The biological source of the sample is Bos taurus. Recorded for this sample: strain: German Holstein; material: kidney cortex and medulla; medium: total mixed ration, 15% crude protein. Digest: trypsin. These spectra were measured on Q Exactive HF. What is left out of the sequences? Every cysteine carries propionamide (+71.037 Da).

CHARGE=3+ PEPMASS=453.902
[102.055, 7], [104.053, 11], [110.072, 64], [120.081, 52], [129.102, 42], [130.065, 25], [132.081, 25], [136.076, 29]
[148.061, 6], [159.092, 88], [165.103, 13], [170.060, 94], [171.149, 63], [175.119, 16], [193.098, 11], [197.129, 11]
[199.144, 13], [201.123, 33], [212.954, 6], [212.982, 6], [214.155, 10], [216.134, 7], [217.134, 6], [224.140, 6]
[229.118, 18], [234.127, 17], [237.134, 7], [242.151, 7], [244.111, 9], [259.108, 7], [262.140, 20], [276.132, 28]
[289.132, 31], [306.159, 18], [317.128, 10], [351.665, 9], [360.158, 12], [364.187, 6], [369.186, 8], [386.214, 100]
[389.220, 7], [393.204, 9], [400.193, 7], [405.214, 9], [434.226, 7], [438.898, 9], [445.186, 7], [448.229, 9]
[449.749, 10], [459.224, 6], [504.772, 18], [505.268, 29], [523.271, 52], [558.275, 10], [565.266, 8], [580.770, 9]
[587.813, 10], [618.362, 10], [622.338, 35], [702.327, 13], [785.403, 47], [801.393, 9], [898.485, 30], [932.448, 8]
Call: WFQLYVHPNR - firm, 99%
Mods: none
Bond coverage: 6 of 9
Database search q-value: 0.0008
Order not fixed by the main ion series: W1-Q3, P8-N9
What each peak is:
| m/z | ion |
|---|---|
| 110.072 | immonium H |
| 120.081 | immonium F |
| 136.076 | immonium Y |
| 159.092 | immonium W |
| 175.119 | y1 |
| 214.155 | int. QL-CO |
| 237.134 | int. VH |
| 242.151 | int. QL |
| 262.140 | y4^2 |
| 276.132 | int. FQ |
| 306.159 | a2 |
| 369.186 | y3-NH3 |
| 386.214 | y3 |
| 389.220 | int. FQL |
| 393.204 | y6^2 |
| 405.214 | int. QLY |
| 445.186 | b3-NH3 |
| 448.229 | precursor-NH3^3 |
| 449.749 | y7^2 |
| 505.268 | y8-NH3^2 |
| 523.271 | y4 |
| 558.275 | b4-NH3 |
| 622.338 | y5 |
| 785.403 | y6 |
| 898.485 | y7 |